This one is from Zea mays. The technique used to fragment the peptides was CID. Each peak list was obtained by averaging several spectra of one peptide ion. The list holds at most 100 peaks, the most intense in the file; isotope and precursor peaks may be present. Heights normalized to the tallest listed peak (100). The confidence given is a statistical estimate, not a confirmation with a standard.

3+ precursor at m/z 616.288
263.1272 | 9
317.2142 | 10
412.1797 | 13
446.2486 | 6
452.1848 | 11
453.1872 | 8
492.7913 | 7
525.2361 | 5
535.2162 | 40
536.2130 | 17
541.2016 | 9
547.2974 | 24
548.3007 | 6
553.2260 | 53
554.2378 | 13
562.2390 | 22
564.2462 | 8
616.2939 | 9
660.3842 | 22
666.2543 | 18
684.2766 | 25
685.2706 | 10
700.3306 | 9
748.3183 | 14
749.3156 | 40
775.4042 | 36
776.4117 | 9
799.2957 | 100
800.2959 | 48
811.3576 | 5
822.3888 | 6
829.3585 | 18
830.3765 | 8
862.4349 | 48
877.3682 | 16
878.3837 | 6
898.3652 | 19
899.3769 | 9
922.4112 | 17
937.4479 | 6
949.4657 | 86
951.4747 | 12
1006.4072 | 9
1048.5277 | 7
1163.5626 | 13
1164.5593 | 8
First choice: HGEQTMDVSSDLTELGK
ID confidence: 99%
PTMs: none
Formula: C75H123N21O31S
Calculated mass: 1845.8415 Da
Cleavages seen: 11 of 16
Order not shown by the fragments: H1-Q4, L15-K17
Assignments: 317.2142 is y3+, 446.2486 is y4+, 547.2974 is y5+, 660.3842 is y6+, 775.4042 is y7+, 862.4349 is y8+, 949.4657 is y9+, 1048.5277 is y10+, 1163.5626 is y11+, 452.1848 is b4+, 553.2260 is b5+, 684.2766 is b6+, 799.2957 is b7+, 898.3652 is b8+, 535.2162 is b5-H2O+, 536.2130 is b5-NH3+, 666.2543 is b6-H2O+, 525.2361 is a5+, 548.3007 is y5+ isotope, 554.2378 is b5+ isotope, 685.2706 is b6+ isotope, 776.4117 is y7+ isotope, 800.2959 is b7+ isotope, 899.3769 is b8+ isotope, 1164.5593 is y11+ isotope